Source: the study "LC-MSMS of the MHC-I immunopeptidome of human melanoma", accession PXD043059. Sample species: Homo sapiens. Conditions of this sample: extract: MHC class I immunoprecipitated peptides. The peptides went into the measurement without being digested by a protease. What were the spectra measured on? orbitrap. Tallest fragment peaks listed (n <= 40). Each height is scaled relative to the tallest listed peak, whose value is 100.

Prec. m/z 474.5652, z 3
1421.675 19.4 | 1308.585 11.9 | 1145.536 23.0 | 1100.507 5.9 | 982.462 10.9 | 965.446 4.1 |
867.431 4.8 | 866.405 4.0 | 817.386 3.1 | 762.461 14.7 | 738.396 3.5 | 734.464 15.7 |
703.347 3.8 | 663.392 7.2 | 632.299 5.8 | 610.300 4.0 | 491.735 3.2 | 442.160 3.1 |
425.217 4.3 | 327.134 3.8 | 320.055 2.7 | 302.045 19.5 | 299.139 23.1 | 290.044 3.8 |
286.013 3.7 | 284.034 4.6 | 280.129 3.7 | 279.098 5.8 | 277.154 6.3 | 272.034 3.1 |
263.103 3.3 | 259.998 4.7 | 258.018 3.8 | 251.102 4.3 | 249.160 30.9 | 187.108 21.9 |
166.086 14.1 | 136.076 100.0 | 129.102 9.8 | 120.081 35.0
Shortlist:
1. LYYDEKKMANF 99%
Modifications: none | Intensity explained: 70% | Bond coverage: 8 of 10 | Protein match: Hypoxia-inducible factor 1-alpha inhibitor (HIF1AN, Q9NWT6) | Residues: 101-111
Ions assigned:
1421.675 19.4 [prec+] | 1308.585 11.9 [y10+] | 1145.536 23.0 [y9+] | 1100.507 5.9 [n/a] | 982.462 10.9 [y8+] | 965.446 4.1 [y8-NH3+] |
867.431 4.8 [y7+] | 866.405 4.0 [n/a] | 817.386 3.1 [n/a] | 762.461 14.7 [n/a] | 738.396 3.5 [y6+] | 734.464 15.7 [n/a] |
703.347 3.8 [n/a] | 663.392 7.2 [n/a] | 632.299 5.8 [n/a] | 610.300 4.0 [y5+] | 491.735 3.2 [y8++] | 442.160 3.1 [int(YYD)] |
425.217 4.3 [y7-H2O++] | 327.134 3.8 [int(YY)] | 320.055 2.7 [n/a] | 302.045 19.5 [n/a] | 299.139 23.1 [int(YY-CO)] | 290.044 3.8 [n/a] |
286.013 3.7 [n/a] | 284.034 4.6 [n/a] | 280.129 3.7 [y2+] | 279.098 5.8 [int(YD)] | 277.154 6.3 [b2+] | 272.034 3.1 [n/a] |
263.103 3.3 [y2-NH3+] | 259.998 4.7 [n/a] | 258.018 3.8 [n/a] | 251.102 4.3 [int(YD-CO)] | 249.160 30.9 [a2+] | 187.108 21.9 [n/a] |
166.086 14.1 [y1+] | 136.076 100.0 [imm(Y)] | 129.102 9.8 [n/a] | 120.081 35.0 [imm(F)]